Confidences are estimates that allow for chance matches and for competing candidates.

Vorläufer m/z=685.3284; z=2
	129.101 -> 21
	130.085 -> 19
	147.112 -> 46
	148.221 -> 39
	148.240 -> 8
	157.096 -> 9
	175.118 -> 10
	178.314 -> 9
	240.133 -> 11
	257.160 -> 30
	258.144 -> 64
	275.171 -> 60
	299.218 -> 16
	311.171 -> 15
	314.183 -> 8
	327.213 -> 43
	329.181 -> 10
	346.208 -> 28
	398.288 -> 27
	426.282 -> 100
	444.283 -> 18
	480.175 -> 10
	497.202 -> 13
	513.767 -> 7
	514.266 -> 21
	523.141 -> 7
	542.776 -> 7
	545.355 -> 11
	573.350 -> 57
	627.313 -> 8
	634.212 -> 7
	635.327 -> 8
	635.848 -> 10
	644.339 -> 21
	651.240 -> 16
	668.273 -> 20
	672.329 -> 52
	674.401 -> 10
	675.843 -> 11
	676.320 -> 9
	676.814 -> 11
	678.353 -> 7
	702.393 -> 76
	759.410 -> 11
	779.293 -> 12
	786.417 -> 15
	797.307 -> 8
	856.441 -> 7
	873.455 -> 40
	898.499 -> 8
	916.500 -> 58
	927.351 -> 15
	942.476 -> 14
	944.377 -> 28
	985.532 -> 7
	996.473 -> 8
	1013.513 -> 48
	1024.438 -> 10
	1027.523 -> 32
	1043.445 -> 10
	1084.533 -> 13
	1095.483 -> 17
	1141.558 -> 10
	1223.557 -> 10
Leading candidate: RGIVFEGNC(+47.98)AQK
Match confidence: strong, 90%
Modified residues: trioxidation on C9
Precursor mass error: -2.4 ppm
Share of listed intensity explained: 61%
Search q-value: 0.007
Precursor neutral mass: 1368.642 Da
Peaks accounted for: 129.10: y1-H2O, 130.09: y1-NH3, 147.11: y1, 257.16: y2-H2O, 258.14: y2-NH3, 275.17: y2, 299.22: a3, 327.21: b3, 329.18: y3-NH3, 346.21: y3, 398.29: a4, 426.28: b4, 480.18: y4-NH3, 497.20: y4, 545.36: a5, 573.35: b5, 651.24: y6-NH3, 674.40: a6, 676.32: p-H2O++, 676.81: p-NH3++, 702.39: b6, 759.41: b7, 779.29: y7-H2O, 797.31: y7, 873.46: b8, 927.35: y8-NH3, 944.38: y8, 1043.45: y9, 1095.48: b10, 1223.56: b11

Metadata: The study covers Yarrowia lipolytica and Rhodotorula toruloides. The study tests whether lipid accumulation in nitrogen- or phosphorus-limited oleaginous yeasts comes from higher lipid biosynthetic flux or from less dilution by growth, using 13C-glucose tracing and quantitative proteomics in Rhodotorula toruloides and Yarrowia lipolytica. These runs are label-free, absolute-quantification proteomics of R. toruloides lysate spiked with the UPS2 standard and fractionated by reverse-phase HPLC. The sample: strain: IFO0880; material: cells; method: label-free data-dependent acquisition, Orbitrap Fusion Lumos. The protease here was trypsin. Peptide fragmentation: HCD.